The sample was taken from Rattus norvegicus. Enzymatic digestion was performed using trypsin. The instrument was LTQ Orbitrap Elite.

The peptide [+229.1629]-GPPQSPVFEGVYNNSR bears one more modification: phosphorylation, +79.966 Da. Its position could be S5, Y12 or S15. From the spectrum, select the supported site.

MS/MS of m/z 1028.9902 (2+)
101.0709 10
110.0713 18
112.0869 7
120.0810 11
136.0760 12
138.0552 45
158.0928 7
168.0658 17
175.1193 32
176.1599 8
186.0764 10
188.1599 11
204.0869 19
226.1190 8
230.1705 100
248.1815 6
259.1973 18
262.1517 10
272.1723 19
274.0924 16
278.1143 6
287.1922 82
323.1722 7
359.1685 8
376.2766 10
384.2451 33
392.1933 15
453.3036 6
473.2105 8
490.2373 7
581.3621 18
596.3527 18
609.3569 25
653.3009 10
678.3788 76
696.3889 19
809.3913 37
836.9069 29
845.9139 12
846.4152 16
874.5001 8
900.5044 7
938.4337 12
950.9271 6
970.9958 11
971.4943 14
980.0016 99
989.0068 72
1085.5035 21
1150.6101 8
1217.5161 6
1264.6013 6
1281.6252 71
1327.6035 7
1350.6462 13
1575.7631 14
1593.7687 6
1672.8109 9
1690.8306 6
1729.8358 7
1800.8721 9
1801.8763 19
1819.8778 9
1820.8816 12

Ion evidence (y7+ at 809.3913, y9+ at 1085.5035 and y11+ at 1281.6252) fits S5, not Y12. y7+ at 809.3913, y9+ at 1085.5035 and y11+ at 1281.6252 can be explained by S5 but not by S15. So it is S5: [+229.1629]-GPPQS[+79.9663]PVFEGVYNNSR.

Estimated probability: 99%
What each peak is: 101.0709 immonium Q | 112.0869 immonium R-NH3 | 120.0810 immonium F | 136.0760 immonium Y | 158.0928 y1-NH3+ | 175.1193 y1+ | 226.1190 int(PQ) | 230.1705 intact tag | 259.1973 a1+ | 262.1517 y2+ | 278.1143 int(YN) | 287.1922 b1+ | 323.1722 int(PPQ) | 359.1685 y3-NH3+ | 384.2451 b2+ | 453.3036 a3+ | 473.2105 y4-NH3+ | 490.2373 y4+ | 581.3621 a4+ | 609.3569 b4+ | 653.3009 y5+ | 678.3788 b5-H3PO4+ | 809.3913 y7+ | 836.9069 y15-H3PO4++ | 874.5001 b7-H3PO4+ | 938.4337 y8+ | 980.0016 p-H3PO4++ | 1085.5035 y9+ | 1150.6101 b9-H3PO4+ | 1264.6013 y11-NH3+ | 1281.6252 y11+ | 1350.6462 y12-H3PO4+ | 1575.7631 y14-H3PO4+ | 1672.8109 y15-H3PO4+